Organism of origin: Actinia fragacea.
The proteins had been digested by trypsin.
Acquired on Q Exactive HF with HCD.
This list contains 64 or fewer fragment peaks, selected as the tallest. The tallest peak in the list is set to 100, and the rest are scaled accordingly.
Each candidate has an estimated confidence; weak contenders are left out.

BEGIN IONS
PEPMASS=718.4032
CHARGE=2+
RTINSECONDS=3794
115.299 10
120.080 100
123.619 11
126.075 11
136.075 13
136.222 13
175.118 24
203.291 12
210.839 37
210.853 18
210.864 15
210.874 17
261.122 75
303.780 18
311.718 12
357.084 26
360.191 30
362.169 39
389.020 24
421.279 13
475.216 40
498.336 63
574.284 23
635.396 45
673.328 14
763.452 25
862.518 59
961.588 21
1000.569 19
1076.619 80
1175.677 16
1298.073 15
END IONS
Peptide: [Acetyl]-AFVDVVQHPIIR - very high, 99%
Elemental formula: C67H106N18O17
Error: -4.5 ppm
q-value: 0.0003
Protein match: MOB-like protein phocein (LOC116298135, A0A6P8I4H8)
Precursor neutral mass: 1434.792 Da
What each peak is: {"175.118": "y1", "498.336": "y4", "635.396": "y5", "763.452": "y6", "862.518": "y7", "961.588": "y8", "1076.619": "y9", "1175.677": "y10", "261.122": "b2", "360.191": "b3", "475.216": "b4", "574.284": "b5", "362.169": "int. FVD", "120.080": "immonium F"}